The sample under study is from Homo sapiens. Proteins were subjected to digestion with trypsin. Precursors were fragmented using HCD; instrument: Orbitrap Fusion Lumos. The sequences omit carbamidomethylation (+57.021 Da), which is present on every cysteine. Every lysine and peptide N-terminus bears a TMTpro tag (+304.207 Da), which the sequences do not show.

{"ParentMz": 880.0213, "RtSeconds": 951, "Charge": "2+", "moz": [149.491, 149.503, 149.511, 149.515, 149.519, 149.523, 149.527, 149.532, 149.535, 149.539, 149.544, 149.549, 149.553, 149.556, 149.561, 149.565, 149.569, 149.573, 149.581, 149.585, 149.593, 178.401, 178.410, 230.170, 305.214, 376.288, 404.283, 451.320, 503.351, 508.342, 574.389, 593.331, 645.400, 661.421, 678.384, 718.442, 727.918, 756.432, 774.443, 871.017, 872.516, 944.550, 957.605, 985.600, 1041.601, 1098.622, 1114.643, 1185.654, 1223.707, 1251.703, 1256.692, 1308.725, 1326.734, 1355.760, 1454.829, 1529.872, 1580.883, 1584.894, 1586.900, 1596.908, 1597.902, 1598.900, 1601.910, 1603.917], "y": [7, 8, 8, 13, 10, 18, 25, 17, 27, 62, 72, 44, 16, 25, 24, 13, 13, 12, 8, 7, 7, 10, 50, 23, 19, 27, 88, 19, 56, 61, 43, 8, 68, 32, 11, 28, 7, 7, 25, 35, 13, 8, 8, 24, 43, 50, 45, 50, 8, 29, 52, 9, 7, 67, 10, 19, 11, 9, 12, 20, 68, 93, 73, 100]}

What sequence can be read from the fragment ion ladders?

Neutral mass 1758.028 Da (precursor m/z 880.0213, 2+).

Beginning at water plus a proton (19.018), read the y ions from the C-terminus:
y1 451.320: +432.302 = K(+304.21)
y2 508.342: +57.022 = G
y3 645.400: +137.058 = H
y4 774.443: +129.043 = E
y6 944.550: +170.107 = possibly A + V, or G + L/I
y7 1041.601: +97.051 = P
y8 1098.622: +57.021 = G
y9 1185.654: +87.032 = S
y10 1256.692: +71.038 = A
y11 1355.760: +99.068 = V
Remaining mass between the last y ion and MH+: 403.28 = V with the terminal +304.21

b series, reading in from the N-terminus, initial value a proton (1.007):
b1 404.283: +403.276 = V with the terminal +304.21
b2 503.351: +99.068 = V
b3 574.389: +71.038 = A
b4 661.421: +87.032 = S
b5 718.442: +57.021 = G
b7 872.516: +154.074 = possibly G + P
b8 985.600: +113.084 = L/I
b9 1114.643: +129.043 = E
b10 1251.703: +137.060 = H
b11 1308.725: +57.022 = G
Remaining mass between the last b ion and MH+ - H2O: 432.30 = K(+304.21)

b 872.516 plus y 944.550 differs from the neutral mass plus two protons by 57.02 = G

The matching sequence is VVASGPGLEHGK, which has a calculated mass of 1758.029 Da. Telling L from I takes more than these masses.

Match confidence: 0.99
Assignments:
| m/z | ion |
|---|---|
| 305.214 | cleaved tag |
| 376.288 | a(1) |
| 404.283 | b(1) |
| 451.320 | y(1) |
| 503.351 | b(2) |
| 508.342 | y(2) |
| 574.389 | b(3) |
| 593.331 | y(9)^2+ |
| 645.400 | y(3) |
| 661.421 | b(4) |
| 678.384 | y(11)^2+ |
| 718.442 | b(5) |
| 756.432 | y(4)-18 |
| 774.443 | y(4) |
| 871.017 | precursor-18^2+ |
| 872.516 | b(7) |
| 944.550 | y(6) |
| 957.605 | a(8) |
| 985.600 | b(8) |
| 1041.601 | y(7) |
| 1098.622 | y(8) |
| 1114.643 | b(9) |
| 1185.654 | y(9) |
| 1223.707 | a(10) |
| 1251.703 | b(10) |
| 1256.692 | y(10) |
| 1308.725 | b(11) |
| 1355.760 | y(11) |